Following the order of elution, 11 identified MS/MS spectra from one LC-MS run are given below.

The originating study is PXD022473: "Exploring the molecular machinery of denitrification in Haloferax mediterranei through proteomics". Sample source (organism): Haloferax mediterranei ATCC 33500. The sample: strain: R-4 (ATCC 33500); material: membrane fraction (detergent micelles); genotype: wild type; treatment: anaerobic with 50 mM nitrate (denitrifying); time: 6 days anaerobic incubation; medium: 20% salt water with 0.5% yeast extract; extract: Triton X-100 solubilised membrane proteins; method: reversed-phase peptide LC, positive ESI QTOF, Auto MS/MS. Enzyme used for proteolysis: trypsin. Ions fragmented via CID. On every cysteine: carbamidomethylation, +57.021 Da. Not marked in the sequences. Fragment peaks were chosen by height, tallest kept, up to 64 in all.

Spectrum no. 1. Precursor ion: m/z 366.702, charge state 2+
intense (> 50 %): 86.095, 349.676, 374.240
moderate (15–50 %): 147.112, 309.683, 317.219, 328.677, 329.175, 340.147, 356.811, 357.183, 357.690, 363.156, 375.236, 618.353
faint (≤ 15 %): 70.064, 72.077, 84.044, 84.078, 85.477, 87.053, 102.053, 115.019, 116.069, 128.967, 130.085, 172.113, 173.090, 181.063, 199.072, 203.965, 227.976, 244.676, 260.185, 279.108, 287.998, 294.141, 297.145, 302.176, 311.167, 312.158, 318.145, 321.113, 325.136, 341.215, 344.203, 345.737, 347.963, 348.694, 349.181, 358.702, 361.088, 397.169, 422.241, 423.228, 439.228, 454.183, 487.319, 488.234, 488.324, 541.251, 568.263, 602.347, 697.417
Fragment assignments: y1 (147.11); y3 (317.22); y4 (374.24); y5 (487.32); y6 (602.35); y1-NH3 (130.09); b3-H2O (340.15); b4-H2O (397.17); b5-H2O (454.18); a1 (102.05); p-NH3^2 (357.69); int LGGL (341.22); immonium E-H2O (84.04); immonium L/I (86.10)
Peptide candidates: {"EDLGGLK via the M+1 peak": 0.85, "another sequence or form": 0.15}
Intensity explained: 35%
Measured neutral mass: 731.389 Da (M+1 peak)

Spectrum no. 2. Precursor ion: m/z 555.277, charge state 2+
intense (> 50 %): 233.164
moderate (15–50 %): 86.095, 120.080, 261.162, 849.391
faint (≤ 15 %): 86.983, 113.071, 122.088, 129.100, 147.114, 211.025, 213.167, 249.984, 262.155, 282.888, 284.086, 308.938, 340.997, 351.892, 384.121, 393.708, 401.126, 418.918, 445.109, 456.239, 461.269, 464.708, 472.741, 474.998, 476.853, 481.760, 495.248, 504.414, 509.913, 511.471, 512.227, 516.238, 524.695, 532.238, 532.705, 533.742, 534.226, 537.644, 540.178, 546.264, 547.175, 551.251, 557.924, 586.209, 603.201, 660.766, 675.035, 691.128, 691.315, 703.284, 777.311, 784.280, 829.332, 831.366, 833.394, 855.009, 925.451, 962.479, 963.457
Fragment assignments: y1 (147.11); y4 (461.27); y6 (691.32); y8 (849.39); y9 (962.48); b2 (261.16); b9 (963.46); y9-H2O^2 (472.74); b5-H2O (516.24); a2 (233.16); p-H2O^2 (546.26); immonium L/I (86.10); immonium F (120.08)
Peptide candidates: {"FLGTDDQSVK": 0.95}
Intensity explained: 56%
Measured neutral mass: 1108.539 Da

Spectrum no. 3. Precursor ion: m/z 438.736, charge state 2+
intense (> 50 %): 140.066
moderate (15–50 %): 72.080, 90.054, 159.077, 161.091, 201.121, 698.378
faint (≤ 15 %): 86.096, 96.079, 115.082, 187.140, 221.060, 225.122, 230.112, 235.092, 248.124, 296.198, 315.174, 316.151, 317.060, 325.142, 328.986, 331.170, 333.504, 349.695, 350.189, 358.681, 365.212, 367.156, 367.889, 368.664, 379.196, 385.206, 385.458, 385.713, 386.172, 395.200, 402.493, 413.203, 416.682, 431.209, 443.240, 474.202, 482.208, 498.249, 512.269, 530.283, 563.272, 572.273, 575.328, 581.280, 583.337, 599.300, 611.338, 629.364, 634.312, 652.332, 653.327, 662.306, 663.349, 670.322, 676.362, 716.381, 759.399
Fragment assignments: y1 (90.05); y2 (161.09); y3 (248.12); y6 (563.27); y7 (676.36); b2 (201.12); b5 (530.28); b7 (716.38); y3-H2O (230.11); y8-H2O (759.40); b3-H2O (296.20); b5-H2O (512.27); b6-H2O (611.34); b7-H2O (698.38); int SEV (316.15); int TLSE (431.21); immonium V (72.08); immonium L/I (86.10)
Peptide candidates: {"VTLSEVSAA": 0.99}
Intensity explained: 39%
Measured neutral mass: 875.457 Da

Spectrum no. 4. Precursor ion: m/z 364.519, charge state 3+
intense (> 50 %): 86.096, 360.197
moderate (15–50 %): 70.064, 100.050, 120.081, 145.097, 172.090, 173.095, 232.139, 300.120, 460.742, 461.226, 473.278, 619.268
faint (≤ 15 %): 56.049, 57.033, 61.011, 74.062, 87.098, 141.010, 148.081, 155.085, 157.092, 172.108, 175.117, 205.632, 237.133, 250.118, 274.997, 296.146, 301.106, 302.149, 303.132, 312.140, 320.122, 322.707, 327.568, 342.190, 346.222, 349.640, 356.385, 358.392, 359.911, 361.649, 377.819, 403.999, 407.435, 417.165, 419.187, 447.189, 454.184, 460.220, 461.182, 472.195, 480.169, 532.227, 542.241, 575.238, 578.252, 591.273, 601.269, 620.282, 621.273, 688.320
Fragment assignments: y1 (175.12); y2 (232.14); y3 (360.20); y4 (473.28); b2 (173.10); b5 (472.20); b6 (619.27); y3-NH3^2 (172.09); b5-H2O (454.18); b6-H2O (601.27); a2 (145.10); a6 (591.27); immonium P (70.06); immonium L/I (86.10); immonium F (120.08)
Peptide candidates: {"TAPSDFLQGR": 0.99}
Intensity explained: 55%
Measured neutral mass: 1090.535 Da

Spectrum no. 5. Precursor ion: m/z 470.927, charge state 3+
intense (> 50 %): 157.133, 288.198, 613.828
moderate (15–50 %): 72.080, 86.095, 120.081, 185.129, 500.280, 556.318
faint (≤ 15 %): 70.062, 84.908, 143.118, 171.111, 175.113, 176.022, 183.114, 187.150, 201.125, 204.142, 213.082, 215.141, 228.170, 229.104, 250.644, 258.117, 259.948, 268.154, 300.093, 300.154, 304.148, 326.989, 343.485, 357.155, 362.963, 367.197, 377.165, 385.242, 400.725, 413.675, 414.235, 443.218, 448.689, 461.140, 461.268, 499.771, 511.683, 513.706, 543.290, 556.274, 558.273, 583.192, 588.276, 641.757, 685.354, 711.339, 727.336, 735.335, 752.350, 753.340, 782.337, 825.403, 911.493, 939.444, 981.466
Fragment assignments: y2 (288.20); y4 (500.28); y4^2 (250.64); y8^2 (499.77); y9^2 (556.32); y10^2 (613.83); b2 (185.13); b3 (300.15); b8 (911.49); a2 (157.13); immonium P (70.06); immonium L/I (86.10)
Peptide candidates: {"ALDLLNRDPDLR": 0.90}
Intensity explained: 52%
Measured neutral mass: 1409.759 Da

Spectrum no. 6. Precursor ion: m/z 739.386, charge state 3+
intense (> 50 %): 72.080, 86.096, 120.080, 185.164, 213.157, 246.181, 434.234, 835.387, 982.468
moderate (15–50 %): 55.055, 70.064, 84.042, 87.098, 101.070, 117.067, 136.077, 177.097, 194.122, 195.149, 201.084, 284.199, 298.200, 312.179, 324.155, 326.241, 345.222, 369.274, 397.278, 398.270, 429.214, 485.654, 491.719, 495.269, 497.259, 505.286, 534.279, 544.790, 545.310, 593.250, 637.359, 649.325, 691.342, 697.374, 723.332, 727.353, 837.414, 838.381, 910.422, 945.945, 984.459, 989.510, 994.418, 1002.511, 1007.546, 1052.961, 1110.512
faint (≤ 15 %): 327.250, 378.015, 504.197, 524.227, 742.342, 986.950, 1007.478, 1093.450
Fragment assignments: y2 (246.18); y4 (434.23); y5 (505.29); y7 (691.34); y9 (835.39); y10 (982.47); y11 (1110.51); y18^2 (910.42); y19^2 (945.95); b2 (213.16); b3 (326.24); b4 (397.28); b10 (1007.55); b2-H2O (195.15); b10-H2O (989.51); a2 (185.16); int EA (201.08); int PPE (324.16); immonium P (70.06); immonium V (72.08); immonium L/I (86.10); immonium Q (101.07); immonium F (120.08)
Peptide candidates: {"LVLAPPEEASVQFGSDAAGMVK": 0.90}
Intensity explained: 54%
Measured neutral mass: 2215.136 Da

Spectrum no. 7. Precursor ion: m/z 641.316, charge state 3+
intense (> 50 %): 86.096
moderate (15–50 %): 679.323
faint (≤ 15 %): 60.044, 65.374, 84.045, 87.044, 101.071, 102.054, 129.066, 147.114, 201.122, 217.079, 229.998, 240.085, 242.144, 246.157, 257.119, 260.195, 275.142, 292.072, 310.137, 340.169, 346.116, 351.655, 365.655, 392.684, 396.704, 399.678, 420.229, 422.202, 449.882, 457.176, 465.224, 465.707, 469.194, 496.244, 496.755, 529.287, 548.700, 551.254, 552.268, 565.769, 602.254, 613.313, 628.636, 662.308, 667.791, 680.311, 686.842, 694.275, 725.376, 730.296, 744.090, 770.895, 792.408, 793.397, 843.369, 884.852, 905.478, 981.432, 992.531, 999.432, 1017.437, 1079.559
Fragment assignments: y1 (147.11); y2 (260.20); y3 (420.23); y5 (679.32); y5^2 (340.17); y6 (792.41); y6^2 (396.70); y7 (905.48); y8 (992.53); y8^2 (496.76); y9 (1079.56); b2 (217.08); b3 (346.12); b6 (730.30); b7 (843.37); b9 (1017.44); y5-NH3 (662.31); b9-H2O (999.43); int LS (201.12); immonium S (60.04); immonium E-H2O (84.05); immonium L/I (86.10); immonium Q (101.07); immonium E (102.05)
Peptide candidates: {"TDEQQQLSSLLQMCLK": 0.99}
Intensity explained: 57%
Measured neutral mass: 1920.926 Da

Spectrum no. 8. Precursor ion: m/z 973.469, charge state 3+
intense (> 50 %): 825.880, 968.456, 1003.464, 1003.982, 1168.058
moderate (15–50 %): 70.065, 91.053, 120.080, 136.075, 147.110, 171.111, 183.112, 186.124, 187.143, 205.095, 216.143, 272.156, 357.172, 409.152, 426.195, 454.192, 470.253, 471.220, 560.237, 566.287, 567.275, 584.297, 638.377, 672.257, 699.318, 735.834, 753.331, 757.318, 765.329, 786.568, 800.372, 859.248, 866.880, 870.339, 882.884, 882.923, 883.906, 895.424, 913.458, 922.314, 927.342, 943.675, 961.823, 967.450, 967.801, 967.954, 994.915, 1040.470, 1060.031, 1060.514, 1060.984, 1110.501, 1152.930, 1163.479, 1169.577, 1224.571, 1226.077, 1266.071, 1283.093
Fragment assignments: y1 (147.11); y14^2 (825.88); y15^2 (882.92); y17^2 (967.95); y18^2 (1003.46); y19^2 (1060.03); y21^2 (1168.06); y22^2 (1224.57); b2 (171.11); b4 (357.17); b5 (471.22); b6 (584.30); b7 (699.32); b8 (800.37); b9 (913.46); y9-H2O (1040.47); b5-NH3 (454.19); b6-H2O (566.29); b6-NH3 (567.28); p-H2O^3 (967.45); p-NH3^3 (967.80); int GK (186.12); int FG (205.10); immonium P (70.07); immonium F (120.08); immonium Y (136.08); y17^2 iso1 (968.46)
Peptide candidates: {"LGADNIDTIAGINPNYAFGKDEFGMFK": 0.90}
Intensity explained: 52%
Measured neutral mass: 2917.385 Da

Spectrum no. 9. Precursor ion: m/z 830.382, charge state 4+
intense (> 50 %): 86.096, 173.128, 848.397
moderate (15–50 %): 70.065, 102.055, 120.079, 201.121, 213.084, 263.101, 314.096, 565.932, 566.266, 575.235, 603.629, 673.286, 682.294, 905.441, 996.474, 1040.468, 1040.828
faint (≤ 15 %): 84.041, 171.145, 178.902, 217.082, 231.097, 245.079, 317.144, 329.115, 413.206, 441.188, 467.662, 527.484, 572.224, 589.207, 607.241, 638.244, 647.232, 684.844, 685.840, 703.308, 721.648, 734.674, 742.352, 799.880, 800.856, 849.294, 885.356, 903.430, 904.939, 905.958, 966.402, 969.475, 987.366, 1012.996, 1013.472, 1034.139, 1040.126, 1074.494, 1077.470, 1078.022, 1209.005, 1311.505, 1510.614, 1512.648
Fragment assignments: y8 (996.47); y11^2 (684.84); y12^2 (742.35); y13^2 (799.88); y14^2 (848.40); y14^3 (565.93); y15^2 (904.94); y15^3 (603.63); y16^2 (969.48); y26^3 (1040.13); b2 (201.12); b13 (1510.61); a2 (173.13); int PD (213.08); int ET (231.10); int FD (263.10); immonium P (70.07); immonium L/I (86.10); immonium E (102.06); immonium F (120.08); y14^3 iso1 (566.27); y15^2 iso1 (905.44); y26^3 iso1 (1040.47)
Peptide candidates: {"TVPFNTDQFDESEIPDDIMKFPETEAFR": 0.90}
Intensity explained: 59%
Measured neutral mass: 3317.499 Da

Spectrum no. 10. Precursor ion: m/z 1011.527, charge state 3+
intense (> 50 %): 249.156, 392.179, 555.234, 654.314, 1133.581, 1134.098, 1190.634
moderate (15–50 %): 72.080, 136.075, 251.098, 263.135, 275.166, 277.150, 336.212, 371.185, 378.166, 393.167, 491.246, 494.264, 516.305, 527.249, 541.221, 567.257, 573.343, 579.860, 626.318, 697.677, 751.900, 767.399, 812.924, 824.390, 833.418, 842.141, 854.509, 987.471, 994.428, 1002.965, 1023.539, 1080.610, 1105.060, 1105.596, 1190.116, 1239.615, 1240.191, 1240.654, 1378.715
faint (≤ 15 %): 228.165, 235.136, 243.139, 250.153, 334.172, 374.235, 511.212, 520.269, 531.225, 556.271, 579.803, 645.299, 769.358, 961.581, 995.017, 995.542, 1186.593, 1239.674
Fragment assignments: y2 (275.17); y3 (374.24); y5 (516.31); y8 (854.51); y10 (1080.61); y14^2 (751.90); y15^2 (833.42); y18^2 (995.02); y19^2 (1023.54); y20^2 (1105.06); y21^2 (1133.58); y22^2 (1190.12); y23^2 (1239.67); y25^2 (1378.72); b2 (277.15); b3 (392.18); b4 (555.23); b5 (654.31); b6 (767.40); b8 (987.47); a2 (249.16); int YV (263.14); int LGY (334.17); int IDYV (491.25); immonium V (72.08); immonium Y (136.08)
Peptide candidates: {"YIDYVLGYGPLLYGHDIPEPIQAAVQK": 0.99}
Intensity explained: 51%
Measured neutral mass: 3031.559 Da

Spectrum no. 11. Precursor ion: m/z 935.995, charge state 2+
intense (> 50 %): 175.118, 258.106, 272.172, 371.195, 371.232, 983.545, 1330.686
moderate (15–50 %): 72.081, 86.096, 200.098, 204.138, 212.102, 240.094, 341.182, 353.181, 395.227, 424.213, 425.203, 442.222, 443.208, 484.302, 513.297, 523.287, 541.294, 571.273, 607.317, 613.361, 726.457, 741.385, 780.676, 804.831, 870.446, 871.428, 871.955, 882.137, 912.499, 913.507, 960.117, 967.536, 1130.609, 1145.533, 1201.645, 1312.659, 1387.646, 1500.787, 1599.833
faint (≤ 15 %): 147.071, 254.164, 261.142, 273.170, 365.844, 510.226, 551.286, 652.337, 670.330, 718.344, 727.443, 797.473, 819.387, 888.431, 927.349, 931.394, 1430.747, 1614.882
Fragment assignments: y1 (175.12); y2 (272.17); y3 (371.23); y5 (613.36); y6 (726.46); y7 (797.47); y8 (912.50); y9 (983.55); y10 (1130.61); y11 (1201.65); y12 (1330.69); b2 (258.11); b3 (371.20); b4 (442.22); b5 (541.29); b6 (670.33); b7 (741.39); b8 (888.43); b11 (1145.53); b13 (1387.65); b14 (1500.79); b15 (1599.83); y12-H2O (1312.66); b2-H2O (240.09); b3-H2O (353.18); b4-H2O (424.21); b4-NH3 (425.20); b5-H2O (523.29); b6-H2O (652.34); b8-H2O (870.45); b8-NH3 (871.43); a5 (513.30); immonium V (72.08); immonium L/I (86.10)
Peptide candidates: {"EQLAVEAFADALELVPR": 0.99}
Intensity explained: 69%
Measured neutral mass: 1869.975 Da